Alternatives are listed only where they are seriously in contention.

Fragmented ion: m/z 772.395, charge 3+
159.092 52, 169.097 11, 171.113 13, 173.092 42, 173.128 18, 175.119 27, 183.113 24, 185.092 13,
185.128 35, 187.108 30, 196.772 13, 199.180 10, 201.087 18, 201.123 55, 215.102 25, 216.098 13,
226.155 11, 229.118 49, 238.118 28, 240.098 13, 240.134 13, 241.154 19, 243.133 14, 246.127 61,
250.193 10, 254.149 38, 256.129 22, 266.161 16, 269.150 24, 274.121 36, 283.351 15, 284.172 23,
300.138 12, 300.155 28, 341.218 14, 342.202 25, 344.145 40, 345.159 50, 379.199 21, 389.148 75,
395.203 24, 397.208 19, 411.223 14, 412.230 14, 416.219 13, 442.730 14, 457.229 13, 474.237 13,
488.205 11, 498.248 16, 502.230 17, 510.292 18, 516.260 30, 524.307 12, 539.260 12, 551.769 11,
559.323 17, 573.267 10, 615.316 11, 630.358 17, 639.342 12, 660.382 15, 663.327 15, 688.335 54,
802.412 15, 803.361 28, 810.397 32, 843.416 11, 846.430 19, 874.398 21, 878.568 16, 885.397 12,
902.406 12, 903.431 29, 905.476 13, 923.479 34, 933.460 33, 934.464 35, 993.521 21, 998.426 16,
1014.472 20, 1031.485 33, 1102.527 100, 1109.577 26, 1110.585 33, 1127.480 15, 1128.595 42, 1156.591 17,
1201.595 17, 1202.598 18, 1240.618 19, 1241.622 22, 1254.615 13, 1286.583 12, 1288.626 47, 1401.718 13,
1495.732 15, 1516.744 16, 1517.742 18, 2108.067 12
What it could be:
- ALC(cam)LDLLDLSVAQNTFEQHK 99%
Modified residues: carbamidomethylation on C3 | Explained intensity: 29% | Protein match: Utrophin (utrn, A0A8C4ESG3) | Protein positions: 3002-3021
What each peak is: 284.172: y2+ | 412.230: y3+ | 688.335: y5+ | 395.203: y6++ | 903.431: y7+ | 1031.485: y8+ | 1102.527: y9+ | 551.769: y9++ | 1201.595: y10+ | 1288.626: y11+ | 1401.718: y12+ | 1516.744: y13+ | 185.128: b2+ | 345.159: b3+ | 573.267: b5+ | 266.161: y2-H2O+ | 1014.472: y8-NH3+ | 342.202: int. LDL | 389.148: int. C(cam)LD | 457.229: int. DLLD | 502.230: int. LC(cam)LD | 1202.598: y10+ M+1 | 1517.742: y13+ M+1
Probably co-isolated: VDEFPLC(cam)GHMVSDEYEQLSSEALEAAR, charge 4, m/z 771.35; its peaks: 175.119: y1+ | 215.102: b2+ | 344.145: b3+ | 559.323: y5+ | 630.358: y6+ | 846.430: y8+ | 933.460: y9+

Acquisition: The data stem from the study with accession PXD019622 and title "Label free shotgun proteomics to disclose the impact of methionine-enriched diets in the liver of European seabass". The material is from Dicentrarchus labrax. Sample conditions: material: liver; time: 85 days of feeding. Protease used: trypsin. Mass spectrometer used: Q Exactive.